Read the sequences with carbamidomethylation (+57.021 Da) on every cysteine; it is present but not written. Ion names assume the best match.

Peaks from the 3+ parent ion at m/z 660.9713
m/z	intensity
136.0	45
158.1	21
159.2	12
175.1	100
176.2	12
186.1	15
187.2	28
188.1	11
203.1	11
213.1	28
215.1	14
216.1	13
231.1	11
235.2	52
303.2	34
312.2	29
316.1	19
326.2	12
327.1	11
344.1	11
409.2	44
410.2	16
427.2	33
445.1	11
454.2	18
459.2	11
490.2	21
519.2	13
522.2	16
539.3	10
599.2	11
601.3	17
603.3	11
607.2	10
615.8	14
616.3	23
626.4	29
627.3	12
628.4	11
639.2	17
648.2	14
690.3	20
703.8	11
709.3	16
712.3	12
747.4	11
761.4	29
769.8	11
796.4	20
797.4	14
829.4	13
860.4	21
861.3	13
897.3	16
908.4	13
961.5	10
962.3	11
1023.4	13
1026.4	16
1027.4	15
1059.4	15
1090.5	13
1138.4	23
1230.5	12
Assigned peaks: y1+ +R = 175.1 | y2+ +H = 312.2 | y4+ +NL = 539.3 | y5+ +S = 626.4 | y7+ +SM[+15.9949] = 860.4 | y8+ +T = 961.5 | y9+ +E = 1090.5 | y11++ +GM[+15.9949] = 648.2 | y12++ +E = 712.3 | b2+ +ET = 231.1 | b3+ +L = 344.1 | b4+ +T = 445.1 | y1-NH3+ = 158.1 | y4-NH3+ = 522.2 | b3-H2O+ = 326.2 | b4-H2O+ = 427.2 | a2+ = 203.1 | a3+ = 316.1 | b2-H2O+ or y3++ = 213.1 | y5+ 13C = 627.3 | y7+ 13C = 861.3
Ranked matches: {"ETLTLEGM[+15.9949]ETSM[+15.9949]SNLHR": "confident"}
Calculated monoisotopic mass: 1979.8928 Da; Matched intensity: 36%; Order taken from the database: E1-T2, G7-M8, S11-M12, N14-L15

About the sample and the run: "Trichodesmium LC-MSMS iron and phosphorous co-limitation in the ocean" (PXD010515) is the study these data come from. Origin (species): Trichodesmium erythraeum IMS101. The digesting enzyme was trypsin. Recorded on Orbitrap Fusion. Fragments were measured at unit resolution, so match them within 0.5 m/z.